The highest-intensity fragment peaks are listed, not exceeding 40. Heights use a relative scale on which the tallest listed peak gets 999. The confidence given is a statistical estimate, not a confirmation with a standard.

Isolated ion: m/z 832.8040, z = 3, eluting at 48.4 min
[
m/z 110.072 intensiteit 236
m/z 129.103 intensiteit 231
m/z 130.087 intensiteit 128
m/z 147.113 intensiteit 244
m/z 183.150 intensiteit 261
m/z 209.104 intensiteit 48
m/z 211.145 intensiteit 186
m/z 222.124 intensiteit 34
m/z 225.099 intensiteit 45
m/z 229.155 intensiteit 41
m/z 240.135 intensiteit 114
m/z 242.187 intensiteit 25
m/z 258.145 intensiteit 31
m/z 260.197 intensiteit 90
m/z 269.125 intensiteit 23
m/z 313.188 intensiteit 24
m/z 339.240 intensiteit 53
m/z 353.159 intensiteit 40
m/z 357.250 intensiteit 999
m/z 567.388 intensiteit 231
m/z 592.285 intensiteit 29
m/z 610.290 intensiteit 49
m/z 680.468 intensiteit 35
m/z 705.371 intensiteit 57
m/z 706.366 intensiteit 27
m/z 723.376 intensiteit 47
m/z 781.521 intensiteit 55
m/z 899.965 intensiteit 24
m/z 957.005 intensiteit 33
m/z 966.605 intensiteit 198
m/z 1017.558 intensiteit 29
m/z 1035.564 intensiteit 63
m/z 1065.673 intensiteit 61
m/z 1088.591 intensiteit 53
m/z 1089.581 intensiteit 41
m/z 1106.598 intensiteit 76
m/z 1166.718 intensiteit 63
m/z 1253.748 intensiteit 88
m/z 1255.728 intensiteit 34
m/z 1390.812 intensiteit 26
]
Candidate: EKTNHIQALAHSTVGQTLPIPLK
ID confidence: firm
Alternatives: none
Protein's organism: Homo sapiens
Neutral mass: 2495.390 Da
Order taken from the database: E1-K2, T3-H5, Q7-L9, G15-Q16, P19-I20
Peak identities: 110.072 [immonium H] | 129.103 [y1-H2O] | 130.087 [y1-NH3] | 147.113 [y1] | 183.150 [internal LP-CO] | 209.104 [internal AH] | 211.145 [internal LP] | 225.099 [internal HS] | 240.135 [b2-H2O] | 242.187 [y2-H2O] | 258.145 [b2] | 260.197 [y2] | 313.188 [internal IQA] | 339.240 [y3-H2O] | 353.159 [internal TNH] | 357.250 [y3] | 567.388 [y5] | 592.285 [b5-H2O] | 610.290 [b5] | 680.468 [y6] | 705.371 [b6-H2O] | 723.376 [b6] | 781.521 [y7] | 899.965 [b17-H2O++] | 957.005 [b18-NH3++] | 966.605 [y9] | 1017.558 [b9-H2O] | 1035.564 [b9] | 1065.673 [y10] | 1088.591 [b10-H2O] | 1089.581 [b10-NH3] | 1106.598 [b10] | 1166.718 [y11] | 1253.748 [y12] | 1390.812 [y13]

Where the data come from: The sample derives from Homo sapiens. Protein digestion was performed with trypsin. Peptide fragmentation: HCD.